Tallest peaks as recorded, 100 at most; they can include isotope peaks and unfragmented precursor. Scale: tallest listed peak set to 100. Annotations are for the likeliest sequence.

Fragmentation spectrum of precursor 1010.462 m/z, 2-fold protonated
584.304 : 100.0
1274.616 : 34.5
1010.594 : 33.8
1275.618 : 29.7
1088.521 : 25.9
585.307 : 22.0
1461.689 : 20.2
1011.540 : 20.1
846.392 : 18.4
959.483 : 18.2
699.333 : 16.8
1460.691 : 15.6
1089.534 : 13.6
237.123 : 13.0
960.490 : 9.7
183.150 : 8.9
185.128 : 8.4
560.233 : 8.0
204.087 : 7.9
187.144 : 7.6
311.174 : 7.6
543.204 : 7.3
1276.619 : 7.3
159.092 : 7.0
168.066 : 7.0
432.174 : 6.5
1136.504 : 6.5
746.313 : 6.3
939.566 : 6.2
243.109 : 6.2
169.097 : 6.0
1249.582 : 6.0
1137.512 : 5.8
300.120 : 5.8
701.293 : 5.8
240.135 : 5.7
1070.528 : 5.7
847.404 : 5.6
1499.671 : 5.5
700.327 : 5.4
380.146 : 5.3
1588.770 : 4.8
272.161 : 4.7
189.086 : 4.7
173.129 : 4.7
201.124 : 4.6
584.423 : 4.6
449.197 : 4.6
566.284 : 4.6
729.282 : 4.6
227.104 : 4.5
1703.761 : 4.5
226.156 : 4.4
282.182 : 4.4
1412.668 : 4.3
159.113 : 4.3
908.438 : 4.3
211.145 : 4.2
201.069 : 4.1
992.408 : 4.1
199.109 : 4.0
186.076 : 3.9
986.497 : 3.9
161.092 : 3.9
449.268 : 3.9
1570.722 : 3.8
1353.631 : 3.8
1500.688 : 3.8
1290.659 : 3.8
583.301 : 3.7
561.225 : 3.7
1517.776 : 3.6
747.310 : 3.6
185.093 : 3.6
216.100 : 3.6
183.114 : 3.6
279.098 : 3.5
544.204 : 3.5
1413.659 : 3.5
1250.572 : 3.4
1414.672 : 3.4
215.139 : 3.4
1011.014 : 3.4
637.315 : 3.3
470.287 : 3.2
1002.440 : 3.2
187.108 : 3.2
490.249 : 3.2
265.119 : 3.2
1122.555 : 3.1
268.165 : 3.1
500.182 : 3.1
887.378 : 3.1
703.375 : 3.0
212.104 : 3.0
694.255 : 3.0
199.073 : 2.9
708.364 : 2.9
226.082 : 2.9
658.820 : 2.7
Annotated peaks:
159.092 W immonium
161.092 a2
185.128 y1
189.086 b2
212.104 PN internal
216.100 NT internal
243.109 NQ internal
272.161 y2
300.120 b3-H2O
432.174 b4
543.204 b5-NH3
544.204 b5-NH3 isotope
560.233 b5
584.304 y5
585.307 y5 isotope
699.333 y6
729.282 b6-NH3
746.313 b6
747.310 b6 isotope
846.392 y7
959.483 y8
960.490 y8 isotope
1070.528 y9-H2O
1088.521 y9
1089.534 y9 isotope
1274.616 y10
1275.618 y10 isotope
1276.619 y10 2nd isotope
1460.691 y11
1461.689 y11 isotope
1570.722 y12-H2O
1588.770 y12
First choice: TSENQWWELFDPNTSR[Label:13C(6)15N(4)]
Assignment confidence: 0.99
Could also be: n/a
Modifications: a heavy SILAC label on R16; Chemical formula: C83[13C]6H124N20[15N]4O30; Calculated mass: 2018.8998 Da; Matched intensity: 55%; Bonds covered: 11 of 15; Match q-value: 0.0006; Protein: Rho GTPase-activating protein 39 (ARHGAP39, Q9C0H5); Residues: 64-79; Protein's organism: Homo sapiens; Residues whose order the peaks leave open: T1-S2, E3-N4, P12-T14

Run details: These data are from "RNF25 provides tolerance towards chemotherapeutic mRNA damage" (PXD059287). The biological material was derived from Homo sapiens. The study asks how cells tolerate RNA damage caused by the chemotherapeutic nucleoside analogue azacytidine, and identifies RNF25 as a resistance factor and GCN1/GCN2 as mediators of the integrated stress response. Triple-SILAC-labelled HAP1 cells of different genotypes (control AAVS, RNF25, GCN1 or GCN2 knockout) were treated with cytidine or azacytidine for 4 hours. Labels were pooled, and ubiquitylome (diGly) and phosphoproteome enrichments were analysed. Enzymatic digestion was performed using trypsin. Spectra were acquired by HCD fragmentation; the instrument was Q Exactive Plus.